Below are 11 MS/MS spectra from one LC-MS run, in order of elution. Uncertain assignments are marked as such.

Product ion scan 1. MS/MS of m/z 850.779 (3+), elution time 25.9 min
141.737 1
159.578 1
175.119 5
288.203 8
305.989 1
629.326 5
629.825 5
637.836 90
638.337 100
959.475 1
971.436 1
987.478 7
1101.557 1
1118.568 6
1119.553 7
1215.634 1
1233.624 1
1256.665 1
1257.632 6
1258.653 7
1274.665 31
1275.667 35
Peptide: DKTVNAKSIM[+15.9949]GIMSLGLAQGEELK at M+1 (tentative, 55%)
Fragment ions:
- 629.326: b6
- 629.825: y12-NH3 2+
- 637.836: b12 2+
- 638.337: y12 2+
- 1256.665: b12-H2O
- 1257.632: b12-NH3
- 1258.653: y12-NH3
- 1274.665: b12
- 1275.667: y12

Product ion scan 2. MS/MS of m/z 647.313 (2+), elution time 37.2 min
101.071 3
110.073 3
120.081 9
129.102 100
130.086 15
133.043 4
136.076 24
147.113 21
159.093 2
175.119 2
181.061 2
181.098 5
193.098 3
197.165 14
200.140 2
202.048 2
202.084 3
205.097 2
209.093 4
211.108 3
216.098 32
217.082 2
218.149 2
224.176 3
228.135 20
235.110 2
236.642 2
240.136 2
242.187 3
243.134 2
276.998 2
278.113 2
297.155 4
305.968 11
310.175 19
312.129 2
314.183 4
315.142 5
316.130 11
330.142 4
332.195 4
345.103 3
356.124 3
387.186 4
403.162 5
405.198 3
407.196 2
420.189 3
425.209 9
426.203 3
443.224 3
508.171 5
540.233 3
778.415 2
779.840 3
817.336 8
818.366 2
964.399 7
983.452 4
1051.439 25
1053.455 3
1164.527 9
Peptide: KISFYNDDYK at M+1 (firm, 99%)
Monoisotopic mass: 1291.6085 Da
Fragment ions:
- 120.081: immonium F
- 129.102: y1-H2O
- 130.086: y1-NH3
- 136.076: immonium Y
- 147.113: y1
- 224.176: b2-H2O
- 242.187: b2
- 310.175: y2
- 345.103: internal NDD
- 407.196: y3-H2O
- 425.209: y3
- 426.203: b7-NH3 2+
- 508.171: internal YNDD
- 540.233: y4
- 817.336: y6
- 964.399: y7
- 983.452: b8
- 1051.439: y8
- 1164.527: y9

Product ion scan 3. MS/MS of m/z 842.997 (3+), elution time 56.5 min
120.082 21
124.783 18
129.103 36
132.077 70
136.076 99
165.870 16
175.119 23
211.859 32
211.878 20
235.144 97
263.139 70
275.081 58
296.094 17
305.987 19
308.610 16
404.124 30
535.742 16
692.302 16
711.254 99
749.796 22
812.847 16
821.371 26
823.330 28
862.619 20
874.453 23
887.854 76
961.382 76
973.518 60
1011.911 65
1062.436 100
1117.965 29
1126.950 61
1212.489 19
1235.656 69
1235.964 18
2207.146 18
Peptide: NC[+57.0215]ETTFEFAVC[+57.0215]GERN[+0.9840]SEC[+57.0215]C[+57.0215]R (good, 90%)
Monoisotopic mass: 2525.9668 Da
Fragment ions:
- 120.082: immonium F
- 175.119: y1
- 275.081: b2
- 404.124: b3
- 711.254: y5
- 749.796: y12 2+
- 823.330: y13 2+
- 887.854: y14 2+
- 961.382: y15 2+
- 1011.911: y16 2+
- 1062.436: y17 2+
- 1126.950: y18 2+

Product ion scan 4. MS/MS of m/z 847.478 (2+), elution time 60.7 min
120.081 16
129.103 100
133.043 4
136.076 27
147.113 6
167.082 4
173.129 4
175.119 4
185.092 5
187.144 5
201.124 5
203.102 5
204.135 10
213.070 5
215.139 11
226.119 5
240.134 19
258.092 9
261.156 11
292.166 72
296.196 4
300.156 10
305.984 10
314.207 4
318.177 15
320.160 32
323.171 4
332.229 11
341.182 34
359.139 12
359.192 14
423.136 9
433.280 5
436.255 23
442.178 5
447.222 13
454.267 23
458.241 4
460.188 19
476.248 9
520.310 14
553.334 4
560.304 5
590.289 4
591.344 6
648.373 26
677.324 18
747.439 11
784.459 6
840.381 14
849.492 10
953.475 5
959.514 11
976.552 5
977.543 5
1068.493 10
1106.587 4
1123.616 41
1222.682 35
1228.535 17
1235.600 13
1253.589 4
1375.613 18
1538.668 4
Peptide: GTVTIVFQTVGASTK[+57.0215]K (fair, 75%)
Fragment ions:
- 120.081: immonium F
- 129.103: y1-H2O
- 147.113: y1
- 240.134: b3-H2O
- 296.196: internal VTI-H2O
- 314.207: internal VTI
- 332.229: y2
- 341.182: b4-H2O
- 359.192: b4
- 433.280: y3
- 454.267: b5-H2O
- 520.310: y4
- 553.334: b6-H2O
- 591.344: y5
- 648.373: y6
- 747.439: y7
- 959.514: y9-NH3
- 976.552: y9
- 1106.587: y10-NH3
- 1123.616: y10
- 1222.682: y11

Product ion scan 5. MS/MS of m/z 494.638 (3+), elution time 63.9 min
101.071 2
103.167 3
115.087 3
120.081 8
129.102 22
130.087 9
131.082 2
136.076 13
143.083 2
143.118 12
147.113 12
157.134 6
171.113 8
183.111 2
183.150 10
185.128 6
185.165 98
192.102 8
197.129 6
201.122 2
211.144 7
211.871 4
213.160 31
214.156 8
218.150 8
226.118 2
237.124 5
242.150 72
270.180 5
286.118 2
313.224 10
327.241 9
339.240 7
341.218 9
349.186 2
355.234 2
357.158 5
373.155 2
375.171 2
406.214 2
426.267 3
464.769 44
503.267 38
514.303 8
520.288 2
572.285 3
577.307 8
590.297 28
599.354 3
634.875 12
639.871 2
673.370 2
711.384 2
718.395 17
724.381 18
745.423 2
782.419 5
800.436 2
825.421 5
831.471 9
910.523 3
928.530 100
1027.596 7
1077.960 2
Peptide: VLAGIVPLKSPGMAK at M+1 (firm, 99%)
Monoisotopic mass: 1479.8847 Da
Fragment ions:
- 129.102: y1-H2O
- 130.087: y1-NH3
- 143.118: internal GI-CO
- 147.113: y1
- 157.134: internal LA-CO
- 171.113: internal GI
- 183.150: internal PL-CO
- 185.128: internal LA
- 185.165: a2
- 197.129: internal VP
- 201.122: y2-NH3
- 211.144: internal PL
- 213.160: b2
- 218.150: y2
- 242.150: internal LAG
- 270.180: internal GIV
- 313.224: a4
- 339.240: internal PLK
- 341.218: b4
- 349.186: y3
- 355.234: internal LAGI
- 357.158: internal PGMA
- 373.155: internal SPGM
- 406.214: y4
- 464.769: y9 2+
- 503.267: y5
- 514.303: y10 2+
- 572.285: y6-H2O
- 590.297: y6
- 599.354: y12 2+
- 634.875: y13 2+
- 718.395: y7
- 831.471: y8
- 910.523: y9-H2O
- 928.530: y9
- 1027.596: y10

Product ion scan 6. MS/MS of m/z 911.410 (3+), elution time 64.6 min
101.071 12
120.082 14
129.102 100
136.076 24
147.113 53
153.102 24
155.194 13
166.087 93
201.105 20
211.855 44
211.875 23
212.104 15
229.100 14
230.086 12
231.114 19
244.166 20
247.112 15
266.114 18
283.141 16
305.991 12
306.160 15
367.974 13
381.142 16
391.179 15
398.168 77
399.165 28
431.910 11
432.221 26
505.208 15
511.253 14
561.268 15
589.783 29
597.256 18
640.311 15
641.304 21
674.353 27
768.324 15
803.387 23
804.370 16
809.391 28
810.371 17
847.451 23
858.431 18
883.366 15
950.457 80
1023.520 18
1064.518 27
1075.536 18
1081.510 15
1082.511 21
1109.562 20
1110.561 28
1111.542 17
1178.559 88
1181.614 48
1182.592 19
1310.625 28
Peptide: VM[+15.9949]GGTFKSPASDDENPMFELENGNK at M+2 (good, 90%)
Monoisotopic mass: 2729.1949 Da
Fragment ions:
- 120.082: immonium F
- 129.102: y1-H2O
- 147.113: y1
- 229.100: b2-H2O
- 247.112: b2
- 432.221: y4
- 561.268: y5
- 589.783: y10 2+
- 674.353: y6
- 768.324: b15-NH3 2+
- 803.387: y7
- 950.457: y8
- 1081.510: y9
- 1082.511: y9 iso1
- 1178.559: y10

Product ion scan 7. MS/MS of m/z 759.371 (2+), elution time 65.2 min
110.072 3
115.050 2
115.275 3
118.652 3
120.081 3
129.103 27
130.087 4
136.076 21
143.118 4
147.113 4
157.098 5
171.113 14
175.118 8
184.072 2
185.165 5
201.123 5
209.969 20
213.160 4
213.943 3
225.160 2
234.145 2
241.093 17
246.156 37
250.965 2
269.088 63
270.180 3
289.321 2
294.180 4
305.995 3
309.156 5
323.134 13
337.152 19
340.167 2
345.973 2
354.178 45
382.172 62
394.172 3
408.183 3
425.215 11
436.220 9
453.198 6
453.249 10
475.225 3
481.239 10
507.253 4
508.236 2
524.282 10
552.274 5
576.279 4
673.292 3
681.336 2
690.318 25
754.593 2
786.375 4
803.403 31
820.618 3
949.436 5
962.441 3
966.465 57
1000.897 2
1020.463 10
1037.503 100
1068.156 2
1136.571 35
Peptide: GN[-17.0265]GGLVAYLNTNDAR (fair, 70%)
Fragment ions:
- 115.050: internal GG
- 136.076: immonium Y
- 143.118: internal GL-CO
- 171.113: internal GL
- 175.118: y1
- 184.072: a3
- 185.165: internal LV-CO
- 213.160: internal LV
- 241.093: a4
- 246.156: y2
- 269.088: b4
- 270.180: internal GLV
- 354.178: a5
- 382.172: b5
- 453.249: a6
- 475.225: y4
- 481.239: b6
- 524.282: a7
- 552.274: b7
- 576.279: y5
- 673.292: y6-NH3
- 690.318: y6
- 786.375: y7-NH3
- 803.403: y7
- 949.436: y8-NH3
- 966.465: y8
- 1037.503: y9
- 1136.571: y10

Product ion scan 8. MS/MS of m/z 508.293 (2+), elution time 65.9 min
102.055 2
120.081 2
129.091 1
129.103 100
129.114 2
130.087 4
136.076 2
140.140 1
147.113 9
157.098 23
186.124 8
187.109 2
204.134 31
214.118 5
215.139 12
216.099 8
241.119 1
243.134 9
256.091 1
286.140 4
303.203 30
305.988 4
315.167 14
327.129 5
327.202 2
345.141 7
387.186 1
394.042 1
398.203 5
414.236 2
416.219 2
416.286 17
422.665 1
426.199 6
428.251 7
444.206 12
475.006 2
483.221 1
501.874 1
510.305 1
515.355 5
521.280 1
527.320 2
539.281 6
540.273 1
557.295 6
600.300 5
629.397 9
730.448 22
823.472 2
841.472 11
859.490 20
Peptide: [+43.0058]-IETNVIVGK (good, 90%)
Monoisotopic mass: 1014.5710 Da
Fragment ions:
- 102.055: immonium E
- 129.103: a1
- 130.087: y1-NH3
- 147.113: y1
- 157.098: b1
- 186.124: y2-H2O
- 187.109: y2-NH3
- 204.134: y2
- 214.118: internal NV
- 216.099: internal TN
- 286.140: b2
- 303.203: y3
- 315.167: internal TNV
- 327.129: internal ETN-H2O
- 327.202: internal NVI
- 345.141: internal ETN
- 387.186: b3
- 416.286: y4
- 428.251: internal TNVI
- 444.206: internal ETNV
- 483.221: b4-H2O
- 515.355: y5
- 600.300: b5
- 629.397: y6
- 730.448: y7
- 841.472: y8-H2O
- 859.490: y8

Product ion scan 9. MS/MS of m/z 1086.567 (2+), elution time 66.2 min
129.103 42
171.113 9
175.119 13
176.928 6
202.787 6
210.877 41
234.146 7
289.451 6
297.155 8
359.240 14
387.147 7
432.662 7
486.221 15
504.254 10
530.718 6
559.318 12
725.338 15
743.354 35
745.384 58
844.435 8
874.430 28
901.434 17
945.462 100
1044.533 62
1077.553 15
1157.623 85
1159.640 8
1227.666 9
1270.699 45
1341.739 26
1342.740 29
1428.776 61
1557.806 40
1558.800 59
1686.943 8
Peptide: VAEGEKESAILVAEGEAEAIR at M+1 (firm, 99%)
Monoisotopic mass: 2170.1117 Da
Fragment ions:
- 171.113: b2
- 175.119: y1
- 359.240: y3
- 486.221: b5
- 559.318: y5
- 725.338: b7-H2O
- 743.354: b7
- 745.384: y7
- 874.430: y8
- 901.434: b9
- 945.462: y9
- 1044.533: y10
- 1077.553: parent-NH3 2+
- 1157.623: y11
- 1270.699: y12
- 1341.739: y13
- 1342.740: y13 iso1
- 1428.776: y14
- 1557.806: y15
- 1558.800: y15 iso1

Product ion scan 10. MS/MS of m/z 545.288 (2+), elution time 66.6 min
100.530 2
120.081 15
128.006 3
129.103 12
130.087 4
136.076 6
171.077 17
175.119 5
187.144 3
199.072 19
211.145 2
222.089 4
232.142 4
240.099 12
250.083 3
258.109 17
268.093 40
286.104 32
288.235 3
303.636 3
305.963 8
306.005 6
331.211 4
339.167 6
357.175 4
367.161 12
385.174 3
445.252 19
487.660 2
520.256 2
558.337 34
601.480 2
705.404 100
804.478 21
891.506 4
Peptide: [+26.0157]-DGSVFINVGR (good, 85%)
Monoisotopic mass: 1088.5615 Da
Fragment ions:
- 120.081: immonium F
- 171.077: a2
- 175.119: y1
- 199.072: b2
- 232.142: y2
- 258.109: a3
- 268.093: b3-H2O
- 286.104: b3
- 331.211: y3
- 357.175: a4
- 367.161: b4-H2O
- 385.174: b4
- 445.252: y4
- 558.337: y5
- 705.404: y6
- 804.478: y7
- 891.506: y8

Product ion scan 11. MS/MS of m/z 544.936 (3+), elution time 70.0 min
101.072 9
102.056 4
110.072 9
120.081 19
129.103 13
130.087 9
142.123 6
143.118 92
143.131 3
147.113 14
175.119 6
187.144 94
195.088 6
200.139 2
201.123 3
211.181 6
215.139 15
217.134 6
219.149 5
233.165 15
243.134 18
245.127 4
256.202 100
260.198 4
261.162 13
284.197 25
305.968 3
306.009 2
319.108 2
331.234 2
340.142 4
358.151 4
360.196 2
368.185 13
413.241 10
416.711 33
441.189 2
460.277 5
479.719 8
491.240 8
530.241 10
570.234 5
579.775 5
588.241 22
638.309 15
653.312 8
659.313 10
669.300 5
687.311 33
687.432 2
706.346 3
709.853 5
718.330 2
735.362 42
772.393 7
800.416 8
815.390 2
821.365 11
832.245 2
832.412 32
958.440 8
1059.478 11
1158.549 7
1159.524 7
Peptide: HGYTEVLPPFMANR at M+1 (firm, 99%)
Monoisotopic mass: 1630.7926 Da
Fragment ions:
- 102.056: immonium E
- 110.072: immonium H
- 120.081: immonium F
- 175.119: y1
- 195.088: b2
- 340.142: b3-H2O
- 358.151: b3
- 360.196: y3
- 368.185: y6 2+
- 416.711: y7 2+
- 441.189: b4-H2O
- 491.240: y4
- 570.234: b5-H2O
- 588.241: b5
- 638.309: y5
- 659.313: a6
- 669.300: b6-H2O
- 687.311: b6
- 718.330: y6-NH3
- 735.362: y6
- 815.390: y7-NH3
- 832.412: y7

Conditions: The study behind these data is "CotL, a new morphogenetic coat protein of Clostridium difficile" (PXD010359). Material from Clostridioides difficile 630 was analysed. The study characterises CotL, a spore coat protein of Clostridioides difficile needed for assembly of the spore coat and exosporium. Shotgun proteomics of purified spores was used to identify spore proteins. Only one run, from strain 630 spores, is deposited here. Sample details: strain: 630; material: spores; extract: total spore proteins, urea 8 M. Digestion: trypsin. The peptide ions were fragmented by HCD; the mass spectrometer was Q Exactive HF.